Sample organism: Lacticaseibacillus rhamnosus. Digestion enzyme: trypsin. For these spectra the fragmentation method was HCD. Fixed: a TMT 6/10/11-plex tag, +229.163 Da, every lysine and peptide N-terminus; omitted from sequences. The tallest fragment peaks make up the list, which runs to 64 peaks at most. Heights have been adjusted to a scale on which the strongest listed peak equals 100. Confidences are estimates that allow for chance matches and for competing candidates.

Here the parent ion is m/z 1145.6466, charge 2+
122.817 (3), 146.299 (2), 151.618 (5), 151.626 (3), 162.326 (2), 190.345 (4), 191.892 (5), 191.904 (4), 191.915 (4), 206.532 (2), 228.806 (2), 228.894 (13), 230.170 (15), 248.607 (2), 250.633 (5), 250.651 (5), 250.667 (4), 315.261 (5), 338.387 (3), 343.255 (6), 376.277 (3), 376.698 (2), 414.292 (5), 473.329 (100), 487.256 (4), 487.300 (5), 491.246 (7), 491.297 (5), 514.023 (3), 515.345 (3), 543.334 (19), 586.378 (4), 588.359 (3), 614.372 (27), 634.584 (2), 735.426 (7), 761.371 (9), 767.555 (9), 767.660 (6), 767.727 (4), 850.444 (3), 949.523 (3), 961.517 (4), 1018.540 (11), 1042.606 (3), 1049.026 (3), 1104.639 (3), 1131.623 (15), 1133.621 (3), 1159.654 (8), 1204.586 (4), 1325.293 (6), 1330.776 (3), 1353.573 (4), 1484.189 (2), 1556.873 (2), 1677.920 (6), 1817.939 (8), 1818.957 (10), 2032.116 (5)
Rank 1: LAEAPSYGLPIVDFDPK
Conf.: 99%
PTMs: only the fixed ones
Precursor error: +5.4 ppm
Cleavages seen: 13 of 16
Fragment annotation: 376.28: y1 +K; 473.33: y2 +P; 588.36: y3 +D; 735.43: y4 +F; 850.44: y5 +D; 949.52: y6 +V; 1159.65: y8 +PI; 343.26: b1 +L; 414.29: b2 +A; 543.33: b3 +E; 614.37: b4 +A; 961.52: b7 +PSY; 1018.54: b8 +G; 1131.62: b9 +L; 1817.94: b15; 315.26: a1; 515.35: a3; 586.38: a4; 230.17: intact tag; 1818.96: b15 isotope